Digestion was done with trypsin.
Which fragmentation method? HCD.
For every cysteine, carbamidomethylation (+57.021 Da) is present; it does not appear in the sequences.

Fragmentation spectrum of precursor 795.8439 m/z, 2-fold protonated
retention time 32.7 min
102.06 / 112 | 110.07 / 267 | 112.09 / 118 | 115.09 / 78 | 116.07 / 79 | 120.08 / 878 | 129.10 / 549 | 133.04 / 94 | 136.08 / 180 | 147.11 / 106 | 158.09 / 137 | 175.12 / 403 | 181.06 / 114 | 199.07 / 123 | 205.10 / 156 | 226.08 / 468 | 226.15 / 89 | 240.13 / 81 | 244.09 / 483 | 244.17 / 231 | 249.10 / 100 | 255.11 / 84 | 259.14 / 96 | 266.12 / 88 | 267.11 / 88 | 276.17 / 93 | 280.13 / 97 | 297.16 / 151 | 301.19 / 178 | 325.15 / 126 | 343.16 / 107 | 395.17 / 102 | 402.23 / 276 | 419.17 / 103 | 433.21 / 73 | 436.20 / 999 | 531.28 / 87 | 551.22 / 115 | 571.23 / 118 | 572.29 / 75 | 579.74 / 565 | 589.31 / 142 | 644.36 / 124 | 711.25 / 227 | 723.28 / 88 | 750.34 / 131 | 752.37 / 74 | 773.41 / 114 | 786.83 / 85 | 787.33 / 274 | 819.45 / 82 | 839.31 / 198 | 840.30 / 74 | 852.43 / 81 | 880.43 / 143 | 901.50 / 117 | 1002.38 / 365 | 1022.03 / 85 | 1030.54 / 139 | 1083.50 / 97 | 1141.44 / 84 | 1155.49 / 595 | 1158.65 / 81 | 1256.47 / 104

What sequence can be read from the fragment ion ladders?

In neutral form, the 2+ precursor at m/z 795.8439 has a mass of 1589.673 Da.

y ladder, read from the C-terminal end, beginning with water plus a proton (19.018):
y1 175.12: +156.10 = R
y2 276.17: +101.05 = T
y3 436.20: +160.03 = C(+57.02)
y4 551.22: +115.02 = D
y5 711.25: +160.03 = C(+57.02)
y6 839.31: +128.06 = Q
y7 1002.38: +163.07 = Y
Interval from the last y ion to the full peptide (MH+): 588.30 = an unread stretch

Take a proton (1.007) as the start and read the b series from the N-terminus:
b2 205.10: +204.09 = maybe F + G; order not shown
b4 433.21: +228.11 = maybe D + L/I, or E + V, or M + P; order not shown
b5 589.31: +156.10 = R
b6 752.37: +163.06 = Y
b7 880.43: +128.06 = Q
b9 1155.49: +275.06 = maybe C(+57.02) + D; order not shown
Remaining mass between the last b ion and MH+ - H2O: 417.18 = an unread stretch

Putting the steps together: [204.09 Da][228.11 Da]RYQCDCTR. This is not a full sequence.

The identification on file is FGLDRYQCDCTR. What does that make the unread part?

204.09 = FG (calculated 204.090)
228.11 = LD (calculated 228.111)
Peptide mass: 1589.671 Da (calculated).

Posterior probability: 99%
Identified fragments:
| m/z | ion |
|---|---|
| 112.09 | immonium R-NH3 |
| 120.08 | immonium F |
| 133.04 | immonium C(cam) |
| 136.08 | immonium Y |
| 158.09 | y1-NH3 |
| 175.12 | y1 |
| 205.10 | b2 |
| 259.14 | y2-NH3 |
| 276.17 | y2 |
| 419.17 | y3-NH3 |
| 433.21 | b4 |
| 436.20 | y3 |
| 551.22 | y4 |
| 571.23 | y8-NH3++ |
| 572.29 | b5-NH3 |
| 579.74 | y8++ |
| 589.31 | b5 |
| 711.25 | y5 |
| 752.37 | b6 |
| 786.83 | parent-H2O++ |
| 787.33 | parent-NH3++ |
| 839.31 | y6 |
| 852.43 | a7 |
| 880.43 | b7 |
| 1002.38 | y7 |
| 1141.44 | y8-NH3 |
| 1155.49 | b9 |
| 1256.47 | y9-NH3 |